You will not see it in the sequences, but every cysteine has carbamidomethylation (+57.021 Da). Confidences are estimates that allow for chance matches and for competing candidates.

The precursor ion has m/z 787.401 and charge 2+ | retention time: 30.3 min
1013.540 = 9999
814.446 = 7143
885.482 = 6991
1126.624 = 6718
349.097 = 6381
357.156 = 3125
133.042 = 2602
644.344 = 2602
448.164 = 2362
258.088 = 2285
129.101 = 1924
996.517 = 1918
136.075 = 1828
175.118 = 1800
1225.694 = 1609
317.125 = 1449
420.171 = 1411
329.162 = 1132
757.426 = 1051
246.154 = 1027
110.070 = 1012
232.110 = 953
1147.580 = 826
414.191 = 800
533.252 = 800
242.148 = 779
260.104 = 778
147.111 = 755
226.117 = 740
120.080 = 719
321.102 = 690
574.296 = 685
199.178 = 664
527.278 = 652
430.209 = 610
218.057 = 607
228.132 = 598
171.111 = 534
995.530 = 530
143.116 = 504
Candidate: MGCVIQAGLGQNVAR (0.99)
Modifications: only the fixed ones; Calculated monoisotopic mass: 1572.7865 Da; Share of listed intensity explained: 77%; Bond coverage: 9 of 14; Observed mass: 1572.787 Da; Residues the ladder does not order: M1-C3, G10-V13
Annotated peaks:
| m/z | ion |
|---|---|
| 133.042 | immonium C(cam) |
| 143.116 | int(GL-CO) |
| 171.111 | int(GL) |
| 175.118 | y1 |
| 218.057 | int(GC) |
| 228.132 | int(GLG) |
| 232.110 | int(CV-CO) |
| 242.148 | int(IQ) |
| 246.154 | y2 |
| 260.104 | int(CV) |
| 317.125 | int(GCV) |
| 321.102 | a3 |
| 349.097 | b3 |
| 420.171 | a4 |
| 430.209 | int(GCVI) |
| 448.164 | b4 |
| 644.344 | y6 |
| 757.426 | y7 |
| 814.446 | y8 |
| 885.482 | y9 |
| 996.517 | y10-NH3 |
| 1013.540 | y10 |
| 1126.624 | y11 |
| 1225.694 | y12 |

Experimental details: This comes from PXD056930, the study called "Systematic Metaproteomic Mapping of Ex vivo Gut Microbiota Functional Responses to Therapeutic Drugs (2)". Digestion: trypsin. Spectra were recorded on Orbitrap Exploris 480 using HCD fragmentation.